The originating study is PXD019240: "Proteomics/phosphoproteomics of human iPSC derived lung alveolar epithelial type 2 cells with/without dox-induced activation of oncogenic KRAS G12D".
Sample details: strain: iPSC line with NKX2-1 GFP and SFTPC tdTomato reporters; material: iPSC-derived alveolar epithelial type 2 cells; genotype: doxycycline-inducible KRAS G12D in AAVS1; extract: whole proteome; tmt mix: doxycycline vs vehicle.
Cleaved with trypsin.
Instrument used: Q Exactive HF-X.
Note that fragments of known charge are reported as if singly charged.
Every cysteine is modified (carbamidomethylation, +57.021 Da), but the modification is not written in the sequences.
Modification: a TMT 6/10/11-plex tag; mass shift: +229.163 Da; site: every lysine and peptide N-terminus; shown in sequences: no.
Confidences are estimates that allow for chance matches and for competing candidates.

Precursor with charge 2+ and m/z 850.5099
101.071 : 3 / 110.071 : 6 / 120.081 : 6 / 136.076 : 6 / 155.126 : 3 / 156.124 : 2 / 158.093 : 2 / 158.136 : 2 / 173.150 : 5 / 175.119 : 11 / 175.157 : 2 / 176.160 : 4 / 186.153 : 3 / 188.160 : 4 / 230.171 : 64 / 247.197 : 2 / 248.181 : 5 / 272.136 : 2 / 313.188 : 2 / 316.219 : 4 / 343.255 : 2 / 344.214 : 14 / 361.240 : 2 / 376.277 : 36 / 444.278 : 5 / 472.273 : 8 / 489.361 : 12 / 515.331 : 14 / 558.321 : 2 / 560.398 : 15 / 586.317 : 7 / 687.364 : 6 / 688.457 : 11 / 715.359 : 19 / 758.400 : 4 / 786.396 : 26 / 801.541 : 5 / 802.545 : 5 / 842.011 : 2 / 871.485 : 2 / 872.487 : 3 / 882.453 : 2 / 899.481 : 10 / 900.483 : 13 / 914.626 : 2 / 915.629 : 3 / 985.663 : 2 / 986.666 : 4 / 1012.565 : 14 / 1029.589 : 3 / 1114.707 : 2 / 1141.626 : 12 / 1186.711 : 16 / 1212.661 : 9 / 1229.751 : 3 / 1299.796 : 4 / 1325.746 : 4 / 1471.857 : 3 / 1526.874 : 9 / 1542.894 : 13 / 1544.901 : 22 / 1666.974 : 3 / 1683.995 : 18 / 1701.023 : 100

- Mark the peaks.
  101.071: immonium Q, 230.171: tag ion, 313.188: LQA internal, 316.219: a1, 344.214: b1, 376.277: y1, 444.278: a2, 472.273: b2, 489.361: y2, 558.321: a3, 560.398: y3, 586.317: b3, 687.364: a4, 688.457: y4, 715.359: b4, 758.400: a5, 786.396: b5, 801.541: y5, 871.485: a6, 882.453: b6-NH3, 899.481: b6, 914.626: y6, 985.663: y7, 1012.565: b7, 1114.707: y8

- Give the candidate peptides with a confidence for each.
  * NQNEALLQAIK (near certain, 99%)